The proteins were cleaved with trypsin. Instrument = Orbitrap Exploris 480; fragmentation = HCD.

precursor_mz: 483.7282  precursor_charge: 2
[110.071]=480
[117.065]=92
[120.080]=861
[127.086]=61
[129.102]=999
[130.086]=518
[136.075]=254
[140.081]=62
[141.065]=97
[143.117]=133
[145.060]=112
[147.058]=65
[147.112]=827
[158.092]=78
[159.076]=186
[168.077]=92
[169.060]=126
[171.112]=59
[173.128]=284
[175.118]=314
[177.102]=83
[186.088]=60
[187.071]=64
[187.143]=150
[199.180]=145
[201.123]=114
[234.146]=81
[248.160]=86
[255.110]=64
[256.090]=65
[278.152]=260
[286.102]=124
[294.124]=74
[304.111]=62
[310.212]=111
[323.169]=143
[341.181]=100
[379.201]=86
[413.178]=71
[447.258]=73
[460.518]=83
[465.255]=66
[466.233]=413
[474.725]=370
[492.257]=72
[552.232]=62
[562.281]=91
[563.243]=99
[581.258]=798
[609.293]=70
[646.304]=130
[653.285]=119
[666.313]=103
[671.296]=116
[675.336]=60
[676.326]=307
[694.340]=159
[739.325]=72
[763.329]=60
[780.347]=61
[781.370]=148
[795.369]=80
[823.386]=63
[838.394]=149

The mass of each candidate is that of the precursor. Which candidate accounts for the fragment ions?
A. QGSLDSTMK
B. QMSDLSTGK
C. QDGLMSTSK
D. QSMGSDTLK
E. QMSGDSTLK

The answer is A, QGSLDSTMK. Matched b and y fragment ions: 9 for A, 3 for B, 3 for C, 2 for D and 2 for E.

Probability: 99%
Identified fragments: y1-H2O at 129.102; y1 at 147.112; y5 at 581.258; y1-NH3 at 130.086; y4 at 466.233; p-H2O++ at 474.725; y6-H2O at 676.326; int SL-CO at 173.128; y2 at 278.152; y6 at 694.340; y8 at 838.394; y7 at 781.370; b2-NH3 at 169.060; int DST-H2O at 286.102; b7-H2O at 671.296; int SL at 201.123; int GS at 145.060; y5-H2O at 563.243; int GS-CO at 117.065; b2-H2O at 168.077; y3 at 379.201; a2 at 158.092; b3-NH3 at 256.090; b3-H2O at 255.110; int DST at 304.111; b2 at 186.088